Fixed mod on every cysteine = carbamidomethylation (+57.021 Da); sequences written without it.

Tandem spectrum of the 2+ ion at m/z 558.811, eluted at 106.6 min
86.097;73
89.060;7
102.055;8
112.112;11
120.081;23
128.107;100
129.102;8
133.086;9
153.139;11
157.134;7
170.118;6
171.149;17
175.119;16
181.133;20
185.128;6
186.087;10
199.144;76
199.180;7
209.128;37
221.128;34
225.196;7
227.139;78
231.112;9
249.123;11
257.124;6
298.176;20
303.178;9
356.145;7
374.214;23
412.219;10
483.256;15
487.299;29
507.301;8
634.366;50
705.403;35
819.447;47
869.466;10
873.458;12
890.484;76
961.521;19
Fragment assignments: 86.097 immonium L/I | 120.081 immonium F | 128.107 a1 | 157.134 internal LA-CO | 175.119 y1 | 185.128 internal LA | 186.087 internal AN | 199.144 a2 | 209.128 b2-H2O | 227.139 b2 | 257.124 internal AAN | 298.176 b3 | 303.178 y2 | 374.214 y3 | 412.219 b4 | 483.256 b5 | 487.299 y4 | 634.366 y5 | 705.403 y6 | 819.447 y7 | 873.458 y8-NH3 | 890.484 y8 | 961.521 y9
Interpretation: (+42.01)-LAANAFLAQR (0.99)
Modifications: acetylation on the N-terminus
Share of listed intensity explained: 80%
Backbone bonds with an ion: 9 of 9
Protein match: UDP-glucose 6-dehydrogenase (UGDH, O60701)
Species: Homo sapiens
Precursor neutral mass: 1115.607 Da

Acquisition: Source organism: Homo sapiens. Sample conditions: strain: A549; material: cells; treatment: TNF-alpha; extract: FLAG-TNF receptor complex pull-down, in-gel digestion; method: SILAC labelling; fraction: 5. Digestion was done with trypsin. Method used for fragmentation: HCD.